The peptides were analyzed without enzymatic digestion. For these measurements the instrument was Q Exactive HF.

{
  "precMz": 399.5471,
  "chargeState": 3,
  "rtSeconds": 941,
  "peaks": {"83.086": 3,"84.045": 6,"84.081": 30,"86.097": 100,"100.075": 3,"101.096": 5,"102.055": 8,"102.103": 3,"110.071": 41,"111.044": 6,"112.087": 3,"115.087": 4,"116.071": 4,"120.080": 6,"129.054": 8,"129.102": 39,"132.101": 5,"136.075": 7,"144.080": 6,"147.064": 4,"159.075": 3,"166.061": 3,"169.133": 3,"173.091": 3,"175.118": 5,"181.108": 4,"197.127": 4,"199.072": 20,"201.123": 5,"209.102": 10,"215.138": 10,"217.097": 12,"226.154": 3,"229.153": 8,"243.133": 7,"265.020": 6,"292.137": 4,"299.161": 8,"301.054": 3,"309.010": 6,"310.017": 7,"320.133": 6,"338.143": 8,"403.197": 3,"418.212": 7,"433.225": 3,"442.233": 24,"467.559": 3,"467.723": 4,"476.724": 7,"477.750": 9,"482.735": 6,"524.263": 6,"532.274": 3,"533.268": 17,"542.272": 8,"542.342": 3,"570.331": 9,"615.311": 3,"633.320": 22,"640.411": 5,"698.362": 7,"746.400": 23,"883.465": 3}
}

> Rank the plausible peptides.
LEAHLTRDEL
Posterior probability: 99%
Other candidates: none close

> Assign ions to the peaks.
immonium E-18 at 84.045, immonium L/I at 86.097, immonium E at 102.055, immonium H at 110.071, immonium R-17 at 112.087, y1 at 132.101, internal AH-28 at 181.108, internal AH at 209.102, a2 at 215.138, b2 at 243.133, internal EAH-18 at 320.133, internal EAH at 338.143, y7^2+ at 442.233, y8^2+ at 477.750, b9-18^2+ at 524.263, y4 at 532.274, b9^2+ at 533.268, y9^2+ at 542.272, y5-18 at 615.311, y5 at 633.320, y6 at 746.400, y7 at 883.465

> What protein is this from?
Nuclear factor erythroid 2-related factor 2 (NFE2L2, Q16236), residues 450 to 459.